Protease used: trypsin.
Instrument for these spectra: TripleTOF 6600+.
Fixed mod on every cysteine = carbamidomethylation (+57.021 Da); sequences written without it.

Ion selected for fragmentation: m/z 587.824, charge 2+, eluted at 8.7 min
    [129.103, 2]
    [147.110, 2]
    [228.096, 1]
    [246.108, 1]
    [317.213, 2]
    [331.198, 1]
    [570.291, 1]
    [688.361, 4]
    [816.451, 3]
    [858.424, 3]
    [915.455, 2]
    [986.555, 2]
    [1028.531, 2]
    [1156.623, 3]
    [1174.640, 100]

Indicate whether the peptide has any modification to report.
The answer is no.

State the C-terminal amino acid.
Lysine, symbol K.

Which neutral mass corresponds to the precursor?
The m/z less the proton mass (1.00728), all multiplied by 2, is 1173.633 Da.

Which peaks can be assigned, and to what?
129.103 [y1-H2O]; 147.110 [y1]; 228.096 [b3-H2O]; 246.108 [b3]; 317.213 [y3]; 688.361 [y7]; 816.451 [y8]; 858.424 [b9]; 915.455 [b10]; 986.555 [y10]; 1028.531 [b11]; 1174.640 [parent]

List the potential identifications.
STGLKNAADGLK
P(correct): 99%
Also possible: none

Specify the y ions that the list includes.
y1, y3, y7, y8 and y10.

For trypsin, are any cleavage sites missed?
The peptide has 1, after K5.

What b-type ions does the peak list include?
b3, b9, b10 and b11.

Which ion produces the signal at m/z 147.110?
That peak, m/z 147.110, is y1: the last residue (K), charge 1+.